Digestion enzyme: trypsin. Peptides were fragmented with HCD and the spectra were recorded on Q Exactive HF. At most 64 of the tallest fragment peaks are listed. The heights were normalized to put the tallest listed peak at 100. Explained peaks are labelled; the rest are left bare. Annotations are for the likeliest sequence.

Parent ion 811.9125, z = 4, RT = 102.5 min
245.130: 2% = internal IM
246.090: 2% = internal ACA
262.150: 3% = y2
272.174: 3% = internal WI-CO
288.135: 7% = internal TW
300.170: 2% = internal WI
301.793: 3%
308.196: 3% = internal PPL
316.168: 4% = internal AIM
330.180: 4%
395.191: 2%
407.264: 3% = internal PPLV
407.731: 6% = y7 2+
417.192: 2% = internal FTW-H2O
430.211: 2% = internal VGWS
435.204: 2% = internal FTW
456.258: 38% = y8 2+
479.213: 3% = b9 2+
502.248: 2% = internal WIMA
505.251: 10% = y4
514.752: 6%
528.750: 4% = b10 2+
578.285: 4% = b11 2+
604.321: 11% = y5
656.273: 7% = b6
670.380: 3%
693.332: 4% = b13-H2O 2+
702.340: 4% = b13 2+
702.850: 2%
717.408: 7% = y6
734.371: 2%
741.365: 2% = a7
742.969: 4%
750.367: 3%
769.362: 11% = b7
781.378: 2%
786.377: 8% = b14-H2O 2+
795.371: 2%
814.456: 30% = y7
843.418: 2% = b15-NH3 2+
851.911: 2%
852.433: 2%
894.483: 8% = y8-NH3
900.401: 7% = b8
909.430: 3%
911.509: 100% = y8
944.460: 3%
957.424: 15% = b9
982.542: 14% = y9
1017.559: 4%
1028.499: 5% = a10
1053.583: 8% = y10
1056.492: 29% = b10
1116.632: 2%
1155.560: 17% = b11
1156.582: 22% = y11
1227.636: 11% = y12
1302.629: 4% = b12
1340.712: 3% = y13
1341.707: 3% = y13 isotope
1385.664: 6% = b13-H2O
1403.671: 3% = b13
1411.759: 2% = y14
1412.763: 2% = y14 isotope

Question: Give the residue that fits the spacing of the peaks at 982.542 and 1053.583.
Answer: Gap 71.041: alanine (A), residue mass 71.037.

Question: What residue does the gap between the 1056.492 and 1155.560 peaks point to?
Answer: The gap comes to 99.068. The residue that fits is valine (V), residue mass 99.068.

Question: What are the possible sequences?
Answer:
1. FGENHAIMGVVFTWIMALACAAPPLVGWSR (99%)